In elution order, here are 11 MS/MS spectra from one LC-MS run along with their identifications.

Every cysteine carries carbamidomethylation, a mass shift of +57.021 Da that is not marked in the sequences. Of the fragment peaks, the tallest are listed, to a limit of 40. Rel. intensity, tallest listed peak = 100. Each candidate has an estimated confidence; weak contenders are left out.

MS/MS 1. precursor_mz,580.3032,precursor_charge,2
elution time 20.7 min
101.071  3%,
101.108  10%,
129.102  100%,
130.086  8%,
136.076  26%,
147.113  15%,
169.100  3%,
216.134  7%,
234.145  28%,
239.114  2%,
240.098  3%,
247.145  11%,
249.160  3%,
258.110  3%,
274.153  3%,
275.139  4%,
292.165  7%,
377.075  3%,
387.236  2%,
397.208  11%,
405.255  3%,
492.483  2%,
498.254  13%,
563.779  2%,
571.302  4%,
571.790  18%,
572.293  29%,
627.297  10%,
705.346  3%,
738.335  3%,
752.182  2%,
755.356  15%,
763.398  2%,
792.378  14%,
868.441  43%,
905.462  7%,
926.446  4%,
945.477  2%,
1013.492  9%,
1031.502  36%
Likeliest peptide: KYLQETYSK
Confidence in the match: very strong, 99%
Ion assignments: y1 (147.113), y2 (234.145), y3 (397.208), y4 (498.254), y5 (627.297), y6 (755.356), y7 (868.441), y8 (1031.502), b2 (292.165), b6 (763.398), b8 (1013.492), y1-18 (129.102), y1-17 (130.086), y2-18 (216.134), y6-17 (738.335), b2-18 (274.153), b2-17 (275.139), b3-18 (387.236), a1 (101.108), precursor-18^2 (571.302), precursor-17^2 (571.790), int(QE-18) (240.098), int(QE) (258.110), Imm-Q (101.071), Imm-Y (136.076)

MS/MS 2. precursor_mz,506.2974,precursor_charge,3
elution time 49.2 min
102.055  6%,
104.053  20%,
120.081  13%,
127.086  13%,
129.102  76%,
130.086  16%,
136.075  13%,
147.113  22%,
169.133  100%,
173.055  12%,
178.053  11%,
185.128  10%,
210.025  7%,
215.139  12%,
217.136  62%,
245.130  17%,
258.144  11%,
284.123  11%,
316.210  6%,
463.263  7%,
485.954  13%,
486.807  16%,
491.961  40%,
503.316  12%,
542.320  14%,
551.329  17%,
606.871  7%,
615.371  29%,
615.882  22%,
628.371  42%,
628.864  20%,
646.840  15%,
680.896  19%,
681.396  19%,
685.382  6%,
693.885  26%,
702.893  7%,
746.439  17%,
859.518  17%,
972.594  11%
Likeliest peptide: (carb)-LMKEILDKKVEK
Confidence in the match: very strong, 99%
Ion assignments: y1 (147.113), y4 (503.316), y5^2 (316.210), y6 (746.439), y7 (859.518), y8 (972.594), y8^2 (486.807), y9^2 (551.329), y10^2 (615.371), y11^2 (680.896), y1-17 (130.086), y2-18 (258.144), y9-18^2 (542.320), y10-17^2 (606.871), a1 (129.102), Imm-E (102.055), Imm-M (104.053), y11^2 13C (681.396)

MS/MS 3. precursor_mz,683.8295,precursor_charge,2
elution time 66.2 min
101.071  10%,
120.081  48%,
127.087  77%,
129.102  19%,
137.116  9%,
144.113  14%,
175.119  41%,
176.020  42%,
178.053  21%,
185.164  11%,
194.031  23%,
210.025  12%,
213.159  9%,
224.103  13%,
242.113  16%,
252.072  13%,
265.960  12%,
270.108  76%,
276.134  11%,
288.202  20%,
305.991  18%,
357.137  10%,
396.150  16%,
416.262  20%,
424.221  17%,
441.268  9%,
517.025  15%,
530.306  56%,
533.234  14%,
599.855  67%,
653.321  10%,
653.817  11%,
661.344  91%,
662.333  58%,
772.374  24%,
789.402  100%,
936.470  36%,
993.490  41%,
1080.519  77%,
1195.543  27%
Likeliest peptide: (carb)-KDSGFQMNQLR
Confidence in the match: very strong, 99%
Ion assignments: y1 (175.119), y2 (288.202), y3 (416.262), y4 (530.306), y5 (661.344), y6 (789.402), y7 (936.470), y8 (993.490), y9 (1080.519), y10 (1195.543), y6-17 (772.374), b2-17 (270.108), b3-17 (357.137), a1 (144.113), int(FQ) (276.134), Imm-Q (101.071), Imm-F (120.081)

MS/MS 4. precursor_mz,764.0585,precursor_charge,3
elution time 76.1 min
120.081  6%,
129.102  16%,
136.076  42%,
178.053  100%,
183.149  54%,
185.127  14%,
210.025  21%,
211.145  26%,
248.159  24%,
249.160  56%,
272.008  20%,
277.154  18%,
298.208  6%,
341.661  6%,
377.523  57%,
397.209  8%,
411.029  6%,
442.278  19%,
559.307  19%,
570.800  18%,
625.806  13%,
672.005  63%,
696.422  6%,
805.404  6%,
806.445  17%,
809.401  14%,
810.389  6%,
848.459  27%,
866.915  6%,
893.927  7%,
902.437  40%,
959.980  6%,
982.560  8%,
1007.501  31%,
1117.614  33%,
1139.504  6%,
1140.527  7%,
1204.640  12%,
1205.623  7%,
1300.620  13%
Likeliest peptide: LYPIAN(deam)GNNQSPVDIKTSETK
Confidence in the match: strong, 85%
Ion assignments: y2 (248.159), y10 (1117.614), y10^2 (559.307), y11 (1204.640), y15^2 (809.401), y16^2 (866.915), y17^2 (902.437), y19^2 (1007.501), y19^3 (672.005), b2 (277.154), y1-18 (129.102), y17-17^2 (893.927), a2 (249.160), int(PIAN(deam)) (397.209), Imm-Y (136.076)

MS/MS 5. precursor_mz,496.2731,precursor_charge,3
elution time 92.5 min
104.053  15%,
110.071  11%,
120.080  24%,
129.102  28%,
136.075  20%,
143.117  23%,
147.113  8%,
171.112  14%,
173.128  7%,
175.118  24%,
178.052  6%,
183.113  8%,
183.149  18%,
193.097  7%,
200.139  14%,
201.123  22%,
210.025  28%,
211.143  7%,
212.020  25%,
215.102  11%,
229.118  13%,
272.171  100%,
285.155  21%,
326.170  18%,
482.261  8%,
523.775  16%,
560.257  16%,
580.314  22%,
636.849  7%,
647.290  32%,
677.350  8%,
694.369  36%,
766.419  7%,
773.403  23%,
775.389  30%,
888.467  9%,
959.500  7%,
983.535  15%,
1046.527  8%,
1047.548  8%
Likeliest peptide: VN(deam)LLSAIKSPCQR
Confidence in the match: very strong, 99%
Ion assignments: y1 (175.118), y4 (560.257), y5 (647.290), y6 (775.389), y7 (888.467), y8 (959.500), y9 (1046.527), y9^2 (523.775), y10^2 (580.314), y11^2 (636.849), y12^2 (694.369), b2 (215.102)

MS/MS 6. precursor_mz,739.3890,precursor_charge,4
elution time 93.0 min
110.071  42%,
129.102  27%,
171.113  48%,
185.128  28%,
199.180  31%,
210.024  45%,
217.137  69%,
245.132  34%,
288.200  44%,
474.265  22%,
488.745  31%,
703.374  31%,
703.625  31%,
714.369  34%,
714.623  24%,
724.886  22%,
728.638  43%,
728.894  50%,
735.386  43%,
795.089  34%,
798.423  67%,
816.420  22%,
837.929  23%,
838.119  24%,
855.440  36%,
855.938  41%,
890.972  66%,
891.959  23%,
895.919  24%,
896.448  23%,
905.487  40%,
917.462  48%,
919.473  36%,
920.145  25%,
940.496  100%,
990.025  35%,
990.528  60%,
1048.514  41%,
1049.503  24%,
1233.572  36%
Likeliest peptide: (carb)-TPSDKPVAHVVANPQAEGQLQWLNRR
Confidence in the match: strong, 90%
Ion assignments: y13^2 (798.423), y14^2 (855.440), y15^2 (890.972), y16^2 (940.496), y17^2 (990.025), y21^3 (795.089), y25^4 (703.374), b9^2 (488.745), b14^2 (728.894), Imm-H (110.071), y25^4 13C (703.625), y14^2 13C (855.938), y17^2 13C (990.528)

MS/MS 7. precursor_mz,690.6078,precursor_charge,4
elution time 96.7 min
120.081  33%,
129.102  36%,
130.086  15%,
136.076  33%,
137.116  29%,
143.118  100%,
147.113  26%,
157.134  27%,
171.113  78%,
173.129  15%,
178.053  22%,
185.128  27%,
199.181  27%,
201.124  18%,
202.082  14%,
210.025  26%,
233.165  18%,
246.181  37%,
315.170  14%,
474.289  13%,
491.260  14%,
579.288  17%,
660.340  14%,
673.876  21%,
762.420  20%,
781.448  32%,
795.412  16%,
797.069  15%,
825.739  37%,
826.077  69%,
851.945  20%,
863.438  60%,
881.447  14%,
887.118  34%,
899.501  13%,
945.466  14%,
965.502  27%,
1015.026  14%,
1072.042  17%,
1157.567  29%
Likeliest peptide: VALSNMNVIDRKPYPDDENLVEVK with an M+1 precursor
Confidence in the match: strong, 90%
Ion assignments: y1 (147.113), y2 (246.181), y4 (474.289), y10 (1157.567), y10^2 (579.288), y16^2 (965.502), y17^2 (1015.026), y21^3 (825.739), y22^3 (863.438), y23^3 (887.118), b2 (171.113), y1-18 (129.102), y1-17 (130.086), a2 (143.118), int(AL-28) (157.134), int(LS-28) (173.129), int(AL) (185.128), int(LS) (201.124), int(SN) (202.082), Imm-Y (136.076), y21^3 13C (826.077)

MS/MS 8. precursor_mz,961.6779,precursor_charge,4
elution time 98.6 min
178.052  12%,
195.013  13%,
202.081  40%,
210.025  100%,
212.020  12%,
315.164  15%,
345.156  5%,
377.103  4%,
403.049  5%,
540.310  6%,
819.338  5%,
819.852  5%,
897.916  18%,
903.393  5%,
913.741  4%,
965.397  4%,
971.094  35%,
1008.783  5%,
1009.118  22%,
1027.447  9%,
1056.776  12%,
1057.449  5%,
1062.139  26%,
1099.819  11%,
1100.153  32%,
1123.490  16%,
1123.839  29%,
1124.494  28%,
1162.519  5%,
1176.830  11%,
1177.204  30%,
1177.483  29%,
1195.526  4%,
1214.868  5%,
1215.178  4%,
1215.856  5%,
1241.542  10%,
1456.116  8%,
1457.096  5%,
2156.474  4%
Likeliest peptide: SNLCALCIGDEQGENKCVPNSNERYYGYTGAFR with an M+1 precursor
Confidence in the match: strong, 85%
Ion assignments: y15^2 (897.916), y17^2 (1027.447), y21^2 (1241.542), y23^3 (913.741), y25^2 (1456.116), y25^3 (971.094), y26^3 (1008.783), y27^3 (1062.139), y28^3 (1099.819), y29^3 (1123.490), y30^3 (1176.830), b2 (202.081), b3 (315.164), b7 (819.338), int(LCA) (345.156), y26^3 13C (1009.118), y28^3 13C (1100.153)

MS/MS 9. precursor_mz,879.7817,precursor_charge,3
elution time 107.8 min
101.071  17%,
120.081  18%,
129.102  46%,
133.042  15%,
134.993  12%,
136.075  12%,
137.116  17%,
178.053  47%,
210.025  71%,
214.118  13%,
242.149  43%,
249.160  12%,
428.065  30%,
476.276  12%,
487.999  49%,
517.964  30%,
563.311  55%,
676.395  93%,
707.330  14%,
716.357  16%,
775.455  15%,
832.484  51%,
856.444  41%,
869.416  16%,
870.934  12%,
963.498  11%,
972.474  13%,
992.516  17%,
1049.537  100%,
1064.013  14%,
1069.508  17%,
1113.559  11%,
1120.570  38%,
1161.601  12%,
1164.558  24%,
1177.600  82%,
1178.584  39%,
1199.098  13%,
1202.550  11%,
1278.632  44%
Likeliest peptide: IQKLSLQNCCLTGAGCGVLSSTLR with an M+1 precursor
Confidence in the match: strong, 85%
Ion assignments: y4 (476.276), y5 (563.311), y6 (676.395), y7 (775.455), y8 (832.484), y9 (992.516), y10 (1049.537), y11 (1120.570), y12 (1177.600), y13 (1278.632), b2 (242.149), Imm-Q (101.071), Imm-C(cam) (133.042)

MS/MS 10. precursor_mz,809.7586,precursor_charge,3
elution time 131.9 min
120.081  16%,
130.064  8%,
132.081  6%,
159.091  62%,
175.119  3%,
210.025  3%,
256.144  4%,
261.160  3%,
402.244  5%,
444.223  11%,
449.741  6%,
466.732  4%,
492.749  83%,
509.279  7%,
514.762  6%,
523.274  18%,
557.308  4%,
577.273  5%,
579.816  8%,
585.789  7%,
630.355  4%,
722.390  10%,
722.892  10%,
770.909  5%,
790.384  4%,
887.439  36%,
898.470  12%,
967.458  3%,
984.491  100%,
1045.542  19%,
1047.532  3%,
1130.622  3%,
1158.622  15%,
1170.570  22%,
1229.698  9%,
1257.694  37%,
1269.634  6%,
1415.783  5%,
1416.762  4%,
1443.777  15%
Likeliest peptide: LIDRTNANFLVWPPCVEVQR
Confidence in the match: very strong, 99%
Ion assignments: y1 (175.119), y3 (402.244), y5 (630.355), y6 (790.384), y7 (887.439), y7^2 (444.223), y8 (984.491), y8^2 (492.749), y9 (1170.570), y9^2 (585.789), y10 (1269.634), b8 (898.470), b8^2 (449.741), b9 (1045.542), b9^2 (523.274), b10 (1158.622), b10^2 (579.816), b11 (1257.694), b12 (1443.777), b12^2 (722.390), b13^2 (770.909), y8-17 (967.458), y9-17^2 (577.273), b9-17^2 (514.762), a10 (1130.622), a11 (1229.698), a12 (1415.783), int(FL) (261.160), Imm-F (120.081), Imm-W (159.091), b12^2 13C (722.892)

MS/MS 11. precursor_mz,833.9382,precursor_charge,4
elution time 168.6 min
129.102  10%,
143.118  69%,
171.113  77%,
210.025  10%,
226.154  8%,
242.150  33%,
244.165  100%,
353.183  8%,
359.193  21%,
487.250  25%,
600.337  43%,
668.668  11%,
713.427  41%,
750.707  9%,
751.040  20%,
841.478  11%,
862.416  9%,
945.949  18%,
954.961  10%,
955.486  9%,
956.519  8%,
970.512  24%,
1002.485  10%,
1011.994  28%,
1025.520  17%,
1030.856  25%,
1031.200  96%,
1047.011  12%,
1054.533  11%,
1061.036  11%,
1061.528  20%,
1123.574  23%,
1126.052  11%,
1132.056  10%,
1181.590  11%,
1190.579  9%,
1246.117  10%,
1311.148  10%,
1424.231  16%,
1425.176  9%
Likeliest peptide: GLAPEVADRIGDYVQQHGGVSLVEQLLQDPK with an M+1 precursor
Confidence in the match: strong, 90%
Ion assignments: y2 (244.165), y3 (359.193), y4 (487.250), y5 (600.337), y6 (713.427), y7 (841.478), y8 (970.512), y26^3 (955.486), y28^3 (1030.856), y29^3 (1054.533), b2 (171.113), b3 (242.150), b22^2 (1132.056), b23^2 (1181.590), b24^2 (1246.117), y1-18 (129.102), y2-18 (226.154), y19-17^2 (1061.036), y26-17^2 (1424.231), b22-17^2 (1123.574), a2 (143.118)

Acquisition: Species: Homo sapiens. Sample details: material: UPS1 protein standard spike-in; dose: 300 fmol UPS1; method: Q Exactive shotgun LC-MS/MS. Protease: trypsin. Precursor fragmentation: HCD.